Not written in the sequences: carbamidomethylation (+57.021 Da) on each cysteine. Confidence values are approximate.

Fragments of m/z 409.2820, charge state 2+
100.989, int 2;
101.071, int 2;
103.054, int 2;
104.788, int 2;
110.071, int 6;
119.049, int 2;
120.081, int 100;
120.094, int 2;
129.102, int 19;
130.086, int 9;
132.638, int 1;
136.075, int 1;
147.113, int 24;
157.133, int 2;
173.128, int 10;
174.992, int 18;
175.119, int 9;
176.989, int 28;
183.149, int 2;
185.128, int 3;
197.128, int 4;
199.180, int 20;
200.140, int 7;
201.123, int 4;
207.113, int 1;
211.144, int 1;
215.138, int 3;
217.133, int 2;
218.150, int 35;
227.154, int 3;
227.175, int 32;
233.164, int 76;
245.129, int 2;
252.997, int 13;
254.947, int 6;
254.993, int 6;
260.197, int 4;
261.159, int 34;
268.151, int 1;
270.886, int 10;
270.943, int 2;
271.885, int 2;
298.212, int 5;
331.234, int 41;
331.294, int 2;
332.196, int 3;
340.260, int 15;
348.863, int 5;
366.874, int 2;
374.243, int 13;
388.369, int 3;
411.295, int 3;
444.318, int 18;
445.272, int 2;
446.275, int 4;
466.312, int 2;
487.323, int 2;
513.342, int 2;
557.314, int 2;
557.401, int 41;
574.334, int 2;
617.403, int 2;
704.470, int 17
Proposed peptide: LFLILAK
Posterior probability: 0.99
Molecular formula: C42H72N8O8; Calculated mass: 816.5473 Da; Mass error: +2.6 ppm; Matched intensity: 75%; Backbone bonds with an ion: 6 of 6; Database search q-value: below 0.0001; Source protein: AP-4 complex subunit beta-1 (AP4B1, Q9Y6B7); Location: 258-264; Organism: Homo sapiens; Order not fixed by the main ion series: none
Annotated peaks: imm(F) 120.081; y1-H2O 129.102; y1-NH3 130.086; y1 147.113; int(LA-CO) 157.133; int(LA) 185.128; int(LI-CO) 199.180; y2-H2O 200.140; y2-NH3 201.123; y2 218.150; int(LI) 227.175; a2 233.164; b2 261.159; int(ILA) 298.212; y3 331.234; int(LIL) 340.260; b3 374.243; int(LILA) 411.295; y4 444.318; b4 487.323; y5 557.401; y6 704.470

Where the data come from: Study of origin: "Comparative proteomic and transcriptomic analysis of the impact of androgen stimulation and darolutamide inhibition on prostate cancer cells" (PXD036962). The sample under study is from Homo sapiens. Digestion of the proteins employed trypsin. Instrument and fragmentation method: Q Exactive Plus, HCD.